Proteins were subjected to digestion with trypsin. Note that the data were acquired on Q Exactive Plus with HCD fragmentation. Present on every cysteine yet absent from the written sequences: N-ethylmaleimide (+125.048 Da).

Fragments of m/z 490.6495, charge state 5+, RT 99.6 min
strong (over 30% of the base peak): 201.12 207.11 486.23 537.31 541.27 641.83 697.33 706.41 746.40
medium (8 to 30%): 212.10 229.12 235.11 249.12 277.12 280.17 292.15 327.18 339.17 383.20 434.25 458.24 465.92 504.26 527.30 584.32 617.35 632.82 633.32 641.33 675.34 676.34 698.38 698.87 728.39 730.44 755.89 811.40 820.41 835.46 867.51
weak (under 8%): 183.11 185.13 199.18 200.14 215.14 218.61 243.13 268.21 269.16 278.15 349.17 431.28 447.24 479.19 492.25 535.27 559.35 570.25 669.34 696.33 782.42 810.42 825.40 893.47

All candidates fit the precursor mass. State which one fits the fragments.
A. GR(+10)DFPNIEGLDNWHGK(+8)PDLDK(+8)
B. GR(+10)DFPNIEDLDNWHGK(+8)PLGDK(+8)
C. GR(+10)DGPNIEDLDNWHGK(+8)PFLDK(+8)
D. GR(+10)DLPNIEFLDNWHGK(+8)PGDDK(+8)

Answer B: GR(+10)DFPNIEDLDNWHGK(+8)PLGDK(+8). Totals of matched b and y ions: 9 for A, 20 for B, 2 for C and 1 for D.

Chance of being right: 99%
Assignments:
  327.18 y3
  537.31 y5
  269.16 y5(2+)
  730.44 y7
  867.51 y8
  434.25 y8(2+)
  527.30 y9(2+)
  584.32 y10(2+)
  641.83 y11(2+)
  698.38 y12(2+)
  465.92 y12(3+)
  755.89 y13(2+)
  504.26 y13(3+)
  820.41 y14(2+)
  339.17 b3
  486.23 b4
  292.15 b5(2+)
  697.33 b6
  349.17 b6(2+)
  810.42 b7
  632.82 y11-H2O(2+)
  633.32 y11-NH3(2+)
  811.40 y14-H2O(2+)
  207.11 b2-NH3
  235.11 b4-NH3(2+)
  458.24 a4
  669.34 a6
  782.42 a7
  201.12 internal-DL-CO
  212.10 internal-PN
  215.14 internal-IE-CO
  229.12 internal-DL
  243.13 internal-IE
  698.87 y12(2+)+i